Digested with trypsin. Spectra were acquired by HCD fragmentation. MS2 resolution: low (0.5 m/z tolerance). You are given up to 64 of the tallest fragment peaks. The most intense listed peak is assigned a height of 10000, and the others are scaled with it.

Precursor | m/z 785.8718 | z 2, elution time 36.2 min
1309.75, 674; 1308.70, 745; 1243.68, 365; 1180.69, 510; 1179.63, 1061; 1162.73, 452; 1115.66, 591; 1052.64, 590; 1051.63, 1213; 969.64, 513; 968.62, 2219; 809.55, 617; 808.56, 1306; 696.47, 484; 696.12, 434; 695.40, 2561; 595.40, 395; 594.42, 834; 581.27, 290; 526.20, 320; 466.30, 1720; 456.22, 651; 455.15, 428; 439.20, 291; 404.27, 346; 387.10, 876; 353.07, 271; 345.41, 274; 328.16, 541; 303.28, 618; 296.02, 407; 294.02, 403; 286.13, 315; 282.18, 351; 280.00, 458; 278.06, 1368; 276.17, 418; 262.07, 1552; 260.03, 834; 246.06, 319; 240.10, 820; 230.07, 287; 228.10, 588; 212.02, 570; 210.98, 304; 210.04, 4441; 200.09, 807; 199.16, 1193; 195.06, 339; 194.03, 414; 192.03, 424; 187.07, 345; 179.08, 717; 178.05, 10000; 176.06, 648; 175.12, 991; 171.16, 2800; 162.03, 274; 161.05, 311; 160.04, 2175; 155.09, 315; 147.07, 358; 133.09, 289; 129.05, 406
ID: VVEQM[Oxidation]C[Carbamidomethyl]ITQYQR (toss-up); else VVEQM[Oxidation]C[Carbamidomethyl]LTQYQR (toss-up)
Observed mass: 1569.729 Da
Fragment assignments, assuming the first:
175.12	y1
303.28	y2
466.30	y3
594.42	y4
695.40	y5
808.56	y6
968.62	y7
1115.66	y8
1243.68	y9
199.16	b2
328.16	b3
456.22	b4
286.13	y2-NH3
439.20	b4-NH3
171.16	a2
595.40	y4 M+1
809.55	y6 M+1
969.64	y7 M+1